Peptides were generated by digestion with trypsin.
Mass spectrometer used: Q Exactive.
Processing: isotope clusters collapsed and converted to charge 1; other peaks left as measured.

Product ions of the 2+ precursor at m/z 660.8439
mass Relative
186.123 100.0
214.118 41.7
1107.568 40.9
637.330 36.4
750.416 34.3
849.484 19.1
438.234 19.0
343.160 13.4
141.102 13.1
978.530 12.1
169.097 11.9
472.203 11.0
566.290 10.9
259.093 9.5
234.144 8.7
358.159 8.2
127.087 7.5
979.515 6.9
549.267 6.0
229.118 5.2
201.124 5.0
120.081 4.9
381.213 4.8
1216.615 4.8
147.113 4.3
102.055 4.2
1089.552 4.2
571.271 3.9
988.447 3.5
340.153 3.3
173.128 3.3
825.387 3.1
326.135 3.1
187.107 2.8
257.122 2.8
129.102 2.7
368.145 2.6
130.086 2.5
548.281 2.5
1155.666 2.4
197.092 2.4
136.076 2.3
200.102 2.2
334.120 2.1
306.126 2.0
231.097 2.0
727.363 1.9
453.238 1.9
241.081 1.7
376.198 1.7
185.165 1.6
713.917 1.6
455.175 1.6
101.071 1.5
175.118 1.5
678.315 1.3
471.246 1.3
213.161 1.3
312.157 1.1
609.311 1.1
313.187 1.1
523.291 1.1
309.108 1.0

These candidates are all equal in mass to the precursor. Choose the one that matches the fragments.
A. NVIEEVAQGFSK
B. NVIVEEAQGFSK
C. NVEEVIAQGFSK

Candidate C. The counts of b and y ions that match are 8 for A, 8 for B and 14 for C.

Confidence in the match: 99%
Explained peaks: 101.071 immonium Q, 102.055 immonium E, 120.081 immonium F, 129.102 y1-H2O, 130.086 y1-NH3, 147.113 y1, 185.165 internal-VI-CO, 186.123 a2, 197.092 b2-NH3, 200.102 internal-AQ, 201.124 internal-VE-CO, 213.161 internal-VI, 214.118 b2, 229.118 internal-VE, 231.097 internal-EE-CO, 234.144 y2, 241.081 internal-EE-H2O, 257.122 internal-AQG, 259.093 internal-EE, 313.187 internal-IAQ, 326.135 b3-NH3, 340.153 internal-VEE-H2O, 343.160 b3, 358.159 internal-VEE, 381.213 y3, 438.234 y4, 455.175 b4-NH3, 471.246 internal-EEVI, 472.203 b4, 548.281 y5-H2O, 549.267 y5-NH3, 566.290 y5, 571.271 b5, 637.330 y6, 750.416 y7, 849.484 y8, 978.530 y9, 1089.552 y10-H2O, 1107.568 y10